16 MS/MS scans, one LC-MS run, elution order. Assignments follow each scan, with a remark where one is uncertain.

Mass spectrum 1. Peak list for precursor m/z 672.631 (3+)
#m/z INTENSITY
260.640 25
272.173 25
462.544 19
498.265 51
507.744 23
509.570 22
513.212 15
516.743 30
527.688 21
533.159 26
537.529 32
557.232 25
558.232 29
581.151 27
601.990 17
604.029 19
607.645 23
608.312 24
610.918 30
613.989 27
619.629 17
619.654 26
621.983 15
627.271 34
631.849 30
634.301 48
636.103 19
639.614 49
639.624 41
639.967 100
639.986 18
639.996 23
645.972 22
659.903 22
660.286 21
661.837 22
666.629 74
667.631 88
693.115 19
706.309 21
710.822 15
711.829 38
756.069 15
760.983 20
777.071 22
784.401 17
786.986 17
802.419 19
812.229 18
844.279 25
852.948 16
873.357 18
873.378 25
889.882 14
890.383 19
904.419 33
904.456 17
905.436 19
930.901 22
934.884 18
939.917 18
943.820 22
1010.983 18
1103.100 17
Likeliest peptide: HTTENKPHS[+79.9663]PKT[+79.9663]PEPR 0.80; alternatively HT[+79.9663]TENKPHSPKT[+79.9663]PEPR 0.05
Same sequence; the site is what is uncertain.
Explained peaks (best match): 272.17 y2 | 498.27 y4 | 507.74 b9-H3PO4++ | 639.97 p-H3PO4+++ | 660.29 b11-H2O++ | 666.63 p-H2O+++ | 710.82 b12-H3PO4++ | 904.42 y7 | 930.90 y15-H2O++ | 939.92 y15++

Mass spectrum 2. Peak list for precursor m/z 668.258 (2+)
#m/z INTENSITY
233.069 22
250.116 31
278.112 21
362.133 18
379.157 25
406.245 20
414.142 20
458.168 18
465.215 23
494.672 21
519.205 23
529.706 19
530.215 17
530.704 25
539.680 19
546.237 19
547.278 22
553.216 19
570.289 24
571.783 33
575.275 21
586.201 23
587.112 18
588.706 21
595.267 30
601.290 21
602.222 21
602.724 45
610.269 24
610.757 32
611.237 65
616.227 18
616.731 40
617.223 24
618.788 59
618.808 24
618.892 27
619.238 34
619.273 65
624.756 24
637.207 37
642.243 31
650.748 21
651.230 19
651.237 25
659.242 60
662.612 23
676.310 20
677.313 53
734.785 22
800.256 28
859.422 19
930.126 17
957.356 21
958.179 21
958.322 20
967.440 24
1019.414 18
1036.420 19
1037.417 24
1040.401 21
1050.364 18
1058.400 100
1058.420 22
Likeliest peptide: NYTNS[+79.9663]PEESSK 0.85
Formula: C51H79N14O26P
Explained intensity: 30%
Protein: Protein IMPACT (IMPACT, Q9P2X3)
Position in protein: 293-303
Taxon: Homo sapiens
Residues the ladder does not order: N4-S5, P6-K11
Explained peaks: 250.12 a2 | 278.11 b2 | 362.13 b3-NH3 | 379.16 b3 | 529.71 y9++ | 602.22 y10-H2O++ | 602.72 y10-NH3++ | 611.24 y10++ | 619.27 p-H3PO4++ | 659.24 p-H2O++ | 676.31 y6 | 957.36 y8 | 1040.40 y9-H2O | 1058.40 y9

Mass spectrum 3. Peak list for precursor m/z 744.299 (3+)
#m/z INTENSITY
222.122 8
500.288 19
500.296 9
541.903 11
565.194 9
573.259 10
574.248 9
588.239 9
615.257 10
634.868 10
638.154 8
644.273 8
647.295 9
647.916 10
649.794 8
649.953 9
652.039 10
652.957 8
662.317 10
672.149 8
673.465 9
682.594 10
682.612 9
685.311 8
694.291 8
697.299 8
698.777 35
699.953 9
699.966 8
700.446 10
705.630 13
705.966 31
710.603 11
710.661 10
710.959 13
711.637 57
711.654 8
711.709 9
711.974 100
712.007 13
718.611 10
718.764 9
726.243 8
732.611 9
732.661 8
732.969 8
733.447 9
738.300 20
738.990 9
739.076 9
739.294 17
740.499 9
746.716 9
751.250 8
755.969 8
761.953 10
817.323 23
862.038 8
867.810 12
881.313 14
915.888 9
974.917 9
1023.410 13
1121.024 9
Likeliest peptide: GQSQTS[+79.9663]PDHRSDTSS[+79.9663]PEVR 0.15; alternatively GQSQTSPDHRSDTS[+79.9663]S[+79.9663]PEVR 0.05; alternatively GQSQTS[+79.9663]PDHRSDTS[+79.9663]SPEVR 0.05; alternatively GQSQTSPDHRS[+79.9663]DTSS[+79.9663]PEVR 0.05
Same sequence; the site is what is uncertain.
Explained peaks (best match): 500.29 y4 | 711.64 p-H3PO4+++ | 711.97 p-H3PO4+++ isotope | 738.30 p-H2O+++ | 739.29 b13++ | 817.32 b15-H3PO4++ | 881.31 b8 | 1023.41 y17++

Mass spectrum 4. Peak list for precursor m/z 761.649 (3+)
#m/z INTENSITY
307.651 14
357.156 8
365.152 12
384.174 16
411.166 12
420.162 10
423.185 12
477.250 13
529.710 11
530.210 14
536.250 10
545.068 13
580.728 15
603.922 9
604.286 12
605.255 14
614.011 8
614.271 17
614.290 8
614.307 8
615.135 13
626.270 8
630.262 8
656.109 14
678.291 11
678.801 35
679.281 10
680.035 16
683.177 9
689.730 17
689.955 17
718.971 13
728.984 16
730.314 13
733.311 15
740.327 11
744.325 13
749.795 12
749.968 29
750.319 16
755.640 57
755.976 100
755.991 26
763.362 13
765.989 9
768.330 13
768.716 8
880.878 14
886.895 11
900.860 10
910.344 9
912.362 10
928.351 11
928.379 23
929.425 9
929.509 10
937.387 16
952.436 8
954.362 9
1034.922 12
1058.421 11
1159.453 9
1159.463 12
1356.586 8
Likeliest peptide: ESGHGNSVC[+57.0215]PVTSNY[+79.9663]HSSQR 0.90
Formula: C88H136N31O37PS
Explained intensity: 40%
Protein: Sentrin-specific protease 2 (SENP2, Q9HC62)
Position in protein: 225-244
Taxon: Homo sapiens
Residues the ladder does not order: E1-H4, G5-V8, P10-V11, S13-Y15, S17-R20
Explained peaks: 307.65 y5++ | 411.17 b4 | 420.16 y6-H2O++ | 477.25 y4 | 529.71 y8++ | 530.21 y8++ isotope | 614.31 y5 | 678.29 y11++ | 728.98 p-H3PO4+++ | 749.80 y12-NH3++ | 750.32 b8-H2O | 755.64 p-H2O+++ | 755.98 p-NH3+++ | 768.33 b8 | 910.34 b9-H2O | 928.35 b9 | 928.38 y16-NH3++ | 954.36 y7-NH3 | 1058.42 y8 | 1159.45 y9

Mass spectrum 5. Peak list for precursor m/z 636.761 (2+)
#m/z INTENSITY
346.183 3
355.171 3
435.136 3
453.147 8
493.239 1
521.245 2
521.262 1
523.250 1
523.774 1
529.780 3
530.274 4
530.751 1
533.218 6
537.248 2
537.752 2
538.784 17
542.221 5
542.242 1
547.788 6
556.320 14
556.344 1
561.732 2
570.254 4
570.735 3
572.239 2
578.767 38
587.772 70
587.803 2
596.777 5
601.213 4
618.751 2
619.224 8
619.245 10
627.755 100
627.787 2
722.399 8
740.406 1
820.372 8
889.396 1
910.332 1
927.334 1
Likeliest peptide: DS[+79.9663]APVS[+79.9663]APRGR 0.60
Explained peaks: 556.32 y5 | 570.74 y10-NH3++ | 587.77 p-H3PO4++ | 619.22 b6-H3PO4 | 627.76 p-H2O++

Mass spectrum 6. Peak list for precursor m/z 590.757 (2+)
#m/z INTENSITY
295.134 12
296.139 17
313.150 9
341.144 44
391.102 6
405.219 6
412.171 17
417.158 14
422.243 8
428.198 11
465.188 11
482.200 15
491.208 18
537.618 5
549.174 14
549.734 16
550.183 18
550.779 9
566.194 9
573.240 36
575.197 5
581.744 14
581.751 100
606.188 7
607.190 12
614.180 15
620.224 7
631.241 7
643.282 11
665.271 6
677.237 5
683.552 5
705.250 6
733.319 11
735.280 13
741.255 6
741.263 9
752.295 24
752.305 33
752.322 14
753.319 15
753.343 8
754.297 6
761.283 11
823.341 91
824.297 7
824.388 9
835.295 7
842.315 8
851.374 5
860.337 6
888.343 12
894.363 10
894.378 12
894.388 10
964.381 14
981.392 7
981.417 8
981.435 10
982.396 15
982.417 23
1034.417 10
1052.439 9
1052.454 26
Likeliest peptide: QASAASY[+79.9663]FQK 0.99
Formula: C49H74N13O19P
Explained intensity: 47%
Protein: WD repeat and HMG-box DNA-binding protein 1 (WDHD1, O75717)
Position in protein: 972-981
Taxon: Homo sapiens
Residues the ladder does not order: F8-Q9
Explained peaks: 341.14 b4-NH3 | 405.22 y3-NH3 | 412.17 y6++ | 422.24 y3 | 482.20 y8-H2O++ | 491.21 y8++ | 549.17 ASY[+79.9663]F internal | 581.75 p-H2O++ | 665.27 y4 | 735.28 y5-NH3 | 741.26 b7-H2O | 752.31 y5 | 823.34 y6 | 888.34 b8-H2O | 894.38 y7 | 964.38 y8-NH3 | 981.42 y8 | 1034.42 b9 | 1052.44 y9

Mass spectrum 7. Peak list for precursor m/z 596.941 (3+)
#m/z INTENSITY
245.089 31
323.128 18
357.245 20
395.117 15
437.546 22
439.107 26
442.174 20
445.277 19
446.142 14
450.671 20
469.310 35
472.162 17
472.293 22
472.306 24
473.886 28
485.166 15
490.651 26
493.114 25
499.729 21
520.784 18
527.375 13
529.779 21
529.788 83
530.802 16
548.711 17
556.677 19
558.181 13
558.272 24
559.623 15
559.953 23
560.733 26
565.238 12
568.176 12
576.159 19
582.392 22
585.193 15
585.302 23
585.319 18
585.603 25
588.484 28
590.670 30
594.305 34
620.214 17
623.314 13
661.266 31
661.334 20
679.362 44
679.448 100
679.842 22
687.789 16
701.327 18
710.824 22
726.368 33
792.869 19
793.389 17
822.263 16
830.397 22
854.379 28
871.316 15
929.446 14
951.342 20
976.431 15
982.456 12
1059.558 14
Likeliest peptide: EGEDGDQPTT[+79.9663]PPKPLK 0.65; alternatively EGEDGDQPT[+79.9663]TPPKPLK 0.25
Same sequence; the site is what is uncertain.
Protein: DNA ligase 1 (LIG1, P18858)
Position in protein: 174-189
Taxon: Homo sapiens
Explained peaks (best match): 357.25 y3 | 520.78 y9-H2O++ | 529.79 y9++ | 582.39 y5 | 585.30 y10-NH3++ | 679.45 y6 | 679.84 y12++ | 792.87 y14-H2O++ | 830.40 y15++

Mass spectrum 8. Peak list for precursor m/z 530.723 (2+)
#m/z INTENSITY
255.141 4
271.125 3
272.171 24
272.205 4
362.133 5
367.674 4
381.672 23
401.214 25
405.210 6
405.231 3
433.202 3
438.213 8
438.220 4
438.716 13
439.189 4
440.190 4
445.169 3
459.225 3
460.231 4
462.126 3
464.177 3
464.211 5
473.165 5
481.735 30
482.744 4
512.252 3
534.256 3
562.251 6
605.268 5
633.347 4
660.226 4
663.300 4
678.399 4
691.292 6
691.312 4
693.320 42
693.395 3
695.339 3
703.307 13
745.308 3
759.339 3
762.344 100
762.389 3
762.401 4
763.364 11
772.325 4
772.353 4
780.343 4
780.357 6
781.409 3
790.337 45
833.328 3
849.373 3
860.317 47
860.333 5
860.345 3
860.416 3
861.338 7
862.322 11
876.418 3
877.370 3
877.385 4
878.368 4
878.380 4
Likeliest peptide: SLS[+79.9663]YEEPR 0.99
Formula: C42H66N11O19P
Explained intensity: 53%
Protein: mRNA-decapping enzyme 1B (DCP1B, Q8IZD4)
Position in protein: 273-280
Taxon: Homo sapiens
Residues the ladder does not order: S1-L2, Y4-E5, P7-R8
Explained peaks: 255.14 y2-NH3 | 272.17 y2 | 381.67 y6-H3PO4++ | 401.21 y3 | 438.22 y7-H3PO4++ | 481.74 p-H3PO4++ | 562.25 b5-H3PO4 | 660.23 b5 | 691.29 b6-H3PO4 | 693.32 y5 | 762.34 y6-H3PO4 | 860.32 y6

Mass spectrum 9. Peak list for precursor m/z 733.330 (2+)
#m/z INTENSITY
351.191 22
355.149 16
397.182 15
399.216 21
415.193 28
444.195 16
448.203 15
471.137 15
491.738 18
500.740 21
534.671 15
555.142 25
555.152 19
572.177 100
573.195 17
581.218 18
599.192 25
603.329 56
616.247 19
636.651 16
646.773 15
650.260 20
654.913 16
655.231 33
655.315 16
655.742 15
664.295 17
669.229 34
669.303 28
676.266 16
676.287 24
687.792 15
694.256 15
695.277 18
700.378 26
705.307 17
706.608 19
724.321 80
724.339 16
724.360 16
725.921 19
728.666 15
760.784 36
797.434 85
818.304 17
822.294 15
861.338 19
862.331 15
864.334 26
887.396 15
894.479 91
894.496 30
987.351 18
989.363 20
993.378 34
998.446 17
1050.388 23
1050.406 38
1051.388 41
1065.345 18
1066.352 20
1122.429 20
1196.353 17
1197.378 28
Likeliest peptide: QAY[+79.9663]EPPPPPAYR 0.90
Formula: C65H93N16O21P
Explained intensity: 33%
Protein: Thyroid receptor-interacting protein 6 (TRIP6, Q15654)
Position in protein: 121-132
Taxon: Homo sapiens
Residues the ladder does not order: A2-E4, P8-R12
Explained peaks: 399.22 y7++ | 555.15 b4-NH3 | 572.18 b4 | 603.33 y5 | 669.23 b5 | 669.30 y11++ | 700.38 y6 | 724.32 p-H2O++ | 797.43 y7 | 894.48 y8

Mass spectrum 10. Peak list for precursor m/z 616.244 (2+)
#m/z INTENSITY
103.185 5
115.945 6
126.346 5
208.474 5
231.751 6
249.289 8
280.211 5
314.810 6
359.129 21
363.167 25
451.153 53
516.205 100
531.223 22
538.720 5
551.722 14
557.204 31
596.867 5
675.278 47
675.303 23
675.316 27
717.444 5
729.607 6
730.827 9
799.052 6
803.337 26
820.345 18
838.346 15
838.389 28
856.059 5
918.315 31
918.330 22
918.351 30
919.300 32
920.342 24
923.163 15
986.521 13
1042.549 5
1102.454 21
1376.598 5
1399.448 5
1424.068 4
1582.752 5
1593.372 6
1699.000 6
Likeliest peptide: EAIY[+79.9663]SGY[+79.9663]IR 0.95
Formula: C49H76N12O21P2
Explained intensity: 42%
Protein: Structural maintenance of chromosomes flexible hinge domain-containing protein 1 (SMCHD1, A6NHR9)
Position in protein: 280-288
Taxon: Homo sapiens
Residues the ladder does not order: S5-G6, Y7-R9
Explained peaks: 451.15 y6-NH3++ | 516.21 y7++ | 531.22 y3 | 551.72 y8++ | 557.20 b4 | 675.28 y5 | 918.32 y6 | 1102.45 y8

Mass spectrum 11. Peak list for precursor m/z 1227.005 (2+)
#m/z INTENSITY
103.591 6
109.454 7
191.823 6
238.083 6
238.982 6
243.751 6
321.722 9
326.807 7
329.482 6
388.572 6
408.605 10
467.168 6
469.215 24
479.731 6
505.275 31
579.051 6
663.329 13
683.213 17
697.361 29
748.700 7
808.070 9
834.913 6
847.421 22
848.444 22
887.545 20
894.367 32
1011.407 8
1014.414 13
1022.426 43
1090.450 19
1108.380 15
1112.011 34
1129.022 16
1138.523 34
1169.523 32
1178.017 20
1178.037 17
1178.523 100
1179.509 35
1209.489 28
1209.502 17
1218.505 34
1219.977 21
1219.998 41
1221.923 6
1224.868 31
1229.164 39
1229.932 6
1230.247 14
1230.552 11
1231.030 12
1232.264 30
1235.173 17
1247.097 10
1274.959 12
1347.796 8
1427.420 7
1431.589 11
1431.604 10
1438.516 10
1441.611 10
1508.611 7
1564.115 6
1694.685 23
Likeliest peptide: RQDS[+79.9663]DLVQC[+57.0215]GVTS[+79.9663]PSSAEATGK 0.80; alternatively RQDS[+79.9663]DLVQC[+57.0215]GVT[+79.9663]SPSSAEATGK 0.05
Same sequence; the site is what is uncertain.
Protein: Chromobox protein homolog 8 (CBX8, Q9HC52)
Position in protein: 253-274
Taxon: Homo sapiens
Explained peaks (best match): 469.22 b4-H3PO4 | 663.33 y7 | 847.42 y9 | 894.37 b7 | 1014.41 y10 | 1022.43 b8 | 1178.02 p-H3PO4++ | 1218.51 p-NH3++ | 1431.59 y14 | 1508.61 b13-H3PO4

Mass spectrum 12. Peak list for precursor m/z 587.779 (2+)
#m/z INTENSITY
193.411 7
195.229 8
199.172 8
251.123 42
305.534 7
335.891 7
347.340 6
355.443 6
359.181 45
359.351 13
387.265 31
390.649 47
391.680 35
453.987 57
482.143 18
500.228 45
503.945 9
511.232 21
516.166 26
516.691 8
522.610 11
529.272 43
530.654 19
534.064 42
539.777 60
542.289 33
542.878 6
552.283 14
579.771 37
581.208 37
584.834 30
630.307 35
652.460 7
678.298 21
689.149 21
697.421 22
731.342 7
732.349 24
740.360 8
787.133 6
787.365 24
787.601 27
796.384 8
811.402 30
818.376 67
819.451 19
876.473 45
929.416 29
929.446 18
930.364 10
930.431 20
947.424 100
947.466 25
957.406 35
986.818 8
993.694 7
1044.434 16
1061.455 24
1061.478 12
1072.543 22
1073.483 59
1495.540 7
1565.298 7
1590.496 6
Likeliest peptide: LNESTY[+79.9663]VLR 0.99
Formula: C48H80N13O19P
Explained intensity: 20%
Protein: 3'-5' exoribonuclease HELZ2 (HELZ2, Q9BYK8)
Position in protein: 41-49
Taxon: Homo sapiens
Residues the ladder does not order: V7-R9
Explained peaks: 387.27 y3 | 630.31 y4 | 731.34 y5 | 818.38 y6 | 929.42 y7-H2O | 947.42 y7 | 1044.43 y8-NH3 | 1061.46 y8

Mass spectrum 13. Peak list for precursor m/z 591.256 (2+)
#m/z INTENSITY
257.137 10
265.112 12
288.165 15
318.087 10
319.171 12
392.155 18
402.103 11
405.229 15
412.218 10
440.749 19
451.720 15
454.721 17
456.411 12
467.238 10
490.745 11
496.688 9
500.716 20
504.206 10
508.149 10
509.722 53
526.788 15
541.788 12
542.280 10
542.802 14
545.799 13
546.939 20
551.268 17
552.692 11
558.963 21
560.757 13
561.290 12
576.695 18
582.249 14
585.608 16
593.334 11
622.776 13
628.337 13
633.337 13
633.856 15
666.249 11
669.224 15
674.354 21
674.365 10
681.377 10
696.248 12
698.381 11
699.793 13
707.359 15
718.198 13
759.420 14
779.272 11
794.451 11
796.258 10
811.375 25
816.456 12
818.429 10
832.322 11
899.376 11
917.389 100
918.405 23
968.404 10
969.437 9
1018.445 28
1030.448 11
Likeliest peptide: YTY[+79.9663]GVNAWK 0.90
Formula: C53H73N12O17P
Explained intensity: 24%
Protein: Zinc finger MYM-type protein 2 (ZMYM2, Q9UBW7)
Position in protein: 1072-1080
Taxon: Homo sapiens
Residues the ladder does not order: G4-K9
Explained peaks: 500.72 y8-H2O++ | 508.15 b3 | 509.72 y8++ | 582.25 p-H2O++ | 674.37 y6 | 917.39 y7 | 1018.45 y8

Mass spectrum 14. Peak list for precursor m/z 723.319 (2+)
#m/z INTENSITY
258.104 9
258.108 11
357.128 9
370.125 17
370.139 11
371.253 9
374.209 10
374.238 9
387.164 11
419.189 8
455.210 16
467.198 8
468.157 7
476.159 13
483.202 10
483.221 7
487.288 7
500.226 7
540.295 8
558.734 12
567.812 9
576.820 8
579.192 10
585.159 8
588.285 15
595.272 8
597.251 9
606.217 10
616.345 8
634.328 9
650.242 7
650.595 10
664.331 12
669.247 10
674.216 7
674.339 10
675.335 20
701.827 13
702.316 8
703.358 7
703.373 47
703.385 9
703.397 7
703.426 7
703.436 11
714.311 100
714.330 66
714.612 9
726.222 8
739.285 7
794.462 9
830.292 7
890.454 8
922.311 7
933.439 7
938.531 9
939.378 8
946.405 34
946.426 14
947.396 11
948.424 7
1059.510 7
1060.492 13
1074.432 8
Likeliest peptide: QEELY[+79.9663]SELQAR 0.99
Formula: C58H93N16O25P
Explained intensity: 32%
Protein: Plectin (PLEC, Q15149)
Position in protein: 3358-3368
Taxon: Homo sapiens
Residues the ladder does not order: Q1-E2, E3-L4, E7-L8, Q9-R11
Explained peaks: 258.11 b2 | 370.13 b3-NH3 | 374.21 y3 | 483.20 b4-NH3 | 500.23 b4 | 616.35 y5 | 674.34 p-H3PO4++ | 703.37 y6 | 714.31 p-H2O++ | 830.29 b6 | 946.41 y7

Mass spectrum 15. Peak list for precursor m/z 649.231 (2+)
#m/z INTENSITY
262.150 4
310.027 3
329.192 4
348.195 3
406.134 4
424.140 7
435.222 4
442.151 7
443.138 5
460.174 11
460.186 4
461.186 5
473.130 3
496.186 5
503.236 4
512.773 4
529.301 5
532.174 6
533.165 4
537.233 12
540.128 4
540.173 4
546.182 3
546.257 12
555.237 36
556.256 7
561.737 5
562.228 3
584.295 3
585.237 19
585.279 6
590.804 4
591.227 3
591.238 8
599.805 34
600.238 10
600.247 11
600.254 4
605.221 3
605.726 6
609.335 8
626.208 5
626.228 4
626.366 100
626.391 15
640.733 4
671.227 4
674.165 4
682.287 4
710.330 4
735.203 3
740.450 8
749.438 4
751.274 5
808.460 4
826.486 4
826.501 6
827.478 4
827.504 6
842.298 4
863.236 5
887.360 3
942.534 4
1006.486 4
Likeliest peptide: S[+79.9663]GEGEVS[+79.9663]GLM[+15.9949]R 0.90
Formula: C44H78N14O25P2S
Explained intensity: 6%
Protein: Transcription intermediary factor 1-beta (TRIM28, Q13263)
Position in protein: 473-483
Taxon: Homo sapiens
Residues the ladder does not order: S1-G4, V6-G8, L9-R11
Explained peaks: 442.15 b5-H3PO4 | 540.13 b5 | 600.24 p-H3PO4++ | 863.24 b8 | 887.36 y7

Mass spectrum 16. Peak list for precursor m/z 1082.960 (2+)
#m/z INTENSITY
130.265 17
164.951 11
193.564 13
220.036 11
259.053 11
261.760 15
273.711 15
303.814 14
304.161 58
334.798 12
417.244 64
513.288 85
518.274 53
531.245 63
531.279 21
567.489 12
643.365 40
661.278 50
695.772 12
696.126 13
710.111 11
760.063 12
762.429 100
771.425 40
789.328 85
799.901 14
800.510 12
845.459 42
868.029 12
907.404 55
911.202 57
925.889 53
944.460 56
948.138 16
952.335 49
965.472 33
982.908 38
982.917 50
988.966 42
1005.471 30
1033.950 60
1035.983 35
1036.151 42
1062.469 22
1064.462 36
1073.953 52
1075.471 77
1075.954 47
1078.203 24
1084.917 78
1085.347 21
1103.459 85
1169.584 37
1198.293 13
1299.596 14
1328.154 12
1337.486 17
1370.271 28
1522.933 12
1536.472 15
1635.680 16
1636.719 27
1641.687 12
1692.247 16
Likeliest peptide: TVDSQGPT[+79.9663]PVC[+57.0215]T[+79.9663]PTFLER 0.85; alternatively TVDS[+79.9663]QGPTPVC[+57.0215]T[+79.9663]PTFLER 0.10
Same sequence; the site is what is uncertain.
Formula: C86H139N23O36P2S
Explained intensity: 32%
Protein: MKI67 FHA domain-interacting nucleolar phosphoprotein (NIFK, Q9BYG3)
Position in protein: 227-244
Taxon: Homo sapiens
Residues the ladder does not order: T1-V2, D3-Q5, P7-T8, P9-V10, C11-T12, P13-F15, E17-R18
Explained peaks (best match): 304.16 y2 | 417.24 y3 | 531.25 b5 | 762.43 y6 | 789.33 y12++ | 845.46 y7-H3PO4 | 982.91 y16++ | 1005.47 y8-H3PO4 | 1033.95 p-H3PO4++ | 1062.47 b10 | 1073.95 p-H2O++ | 1103.46 y8 | 1299.60 y10

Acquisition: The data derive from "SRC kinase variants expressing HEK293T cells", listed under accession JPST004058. In terms of species, the sample is from Homo sapiens. Recorded for this sample: strain: HEK293T; material: cell lysate; extract: TiO2 phosphopeptide enrichment. The proteins had been digested by trypsin.